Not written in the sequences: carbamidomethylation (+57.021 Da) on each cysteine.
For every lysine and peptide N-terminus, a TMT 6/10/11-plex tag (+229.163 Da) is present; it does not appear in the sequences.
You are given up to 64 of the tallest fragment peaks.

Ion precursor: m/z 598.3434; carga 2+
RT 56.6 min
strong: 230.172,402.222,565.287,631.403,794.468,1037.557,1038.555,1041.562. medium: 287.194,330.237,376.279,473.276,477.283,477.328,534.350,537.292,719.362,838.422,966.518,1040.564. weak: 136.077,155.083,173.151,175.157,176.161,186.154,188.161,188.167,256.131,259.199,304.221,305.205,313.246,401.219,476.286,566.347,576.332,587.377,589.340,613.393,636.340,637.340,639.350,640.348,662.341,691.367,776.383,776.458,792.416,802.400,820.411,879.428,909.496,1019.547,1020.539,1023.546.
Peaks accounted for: y1 376.279; y2 477.328; y3 534.350; y4 631.403; y5 794.468; y6 909.496; b1 287.194; b2 402.222; b3 565.287; b4 662.341; b5 719.362; b6 820.411; y4-H2O 613.393; y5-H2O 776.458; b6-H2O 802.400; a1 259.199; a3 537.292; a5 691.367; a6 792.416; prec-H2O^2 589.340; int PG 155.083; int PGT 256.131; imm Y 136.077; intact tag 230.172
Top candidate: GDYPGTK
Chance of being right: 99%
Molecular formula: C48[13C]8H88N10[15N]2O16
Theoretical neutral mass: 1194.6650 Da
Error: +6.0 ppm
Bonds covered: 6 of 6
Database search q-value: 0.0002
Source protein: Electron-transferring-flavoprotein dehydrogenase (Dhaf_2774, B8FX79)
Position in protein: 35-41
Species: Desulfitobacterium hafniense
Neutral mass: 1194.672 Da
Order not fixed by the main ion series: none

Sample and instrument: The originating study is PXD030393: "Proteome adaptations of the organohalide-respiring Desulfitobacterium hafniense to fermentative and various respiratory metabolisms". Organism: Desulfitobacterium hafniense DCB-2. Recorded for this sample: strain: DCB-2; material: cells; extract: OFF-Gel peptide fraction; fraction: 07. The protein sample was treated with trypsin for digestion. Instrument = Orbitrap Fusion Lumos; fragmentation = HCD.